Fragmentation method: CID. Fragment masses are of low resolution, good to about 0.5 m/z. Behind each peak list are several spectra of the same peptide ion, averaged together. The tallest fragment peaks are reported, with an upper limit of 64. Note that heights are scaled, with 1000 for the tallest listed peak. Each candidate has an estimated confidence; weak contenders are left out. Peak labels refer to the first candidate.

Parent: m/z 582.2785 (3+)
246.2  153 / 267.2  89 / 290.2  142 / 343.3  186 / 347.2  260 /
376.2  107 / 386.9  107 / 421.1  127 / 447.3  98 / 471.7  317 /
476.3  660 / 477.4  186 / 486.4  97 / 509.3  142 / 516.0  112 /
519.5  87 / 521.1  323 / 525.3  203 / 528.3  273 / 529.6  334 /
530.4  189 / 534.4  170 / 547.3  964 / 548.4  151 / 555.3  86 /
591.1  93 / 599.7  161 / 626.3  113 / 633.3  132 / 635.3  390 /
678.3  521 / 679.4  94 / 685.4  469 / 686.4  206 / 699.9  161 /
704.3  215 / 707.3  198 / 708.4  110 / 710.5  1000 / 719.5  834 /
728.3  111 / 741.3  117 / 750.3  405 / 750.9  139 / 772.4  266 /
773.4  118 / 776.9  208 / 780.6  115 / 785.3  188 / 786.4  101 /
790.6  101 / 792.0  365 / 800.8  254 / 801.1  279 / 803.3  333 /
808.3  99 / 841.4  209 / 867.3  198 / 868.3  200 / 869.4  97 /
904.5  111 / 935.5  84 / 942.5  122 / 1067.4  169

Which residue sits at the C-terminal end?
It is arginine (R).

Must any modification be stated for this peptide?
No reportable modification.

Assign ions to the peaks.
246.2 = y2 +AR | 347.2 = y3 +T | 476.3 = y4 +E | 547.3 = y5 +A | 678.3 = y6 +M | 841.4 = y7 +Y | 942.5 = y8 +T | 471.7 = y8++ | 521.1 = y9++ +V | 719.5 = y13++ | 801.1 = y14++ +Y | 633.3 = b6 | 704.3 = b7 +A | 803.3 = b8 +V | 904.5 = b9 +T | 534.4 = b10++ +Y | 599.7 = b11++ +M | 635.3 = b12++ +A | 699.9 = b13++ +E | 750.3 = b14++ +T | 626.3 = b12-H2O++ | 741.3 = b14-H2O++ | 477.4 = y4 iso1 | 548.4 = y5 iso1 | 679.4 = y6 iso1

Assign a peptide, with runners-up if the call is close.
GSYPVEAVTYMAETAR
Conf.: almost certain

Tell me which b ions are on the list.
b6, b7, b8, b9, b10, b11, b12, b13 and b14.

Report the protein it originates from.
Pyruvate kinase (pyk1, Q10208), residues 345 to 360.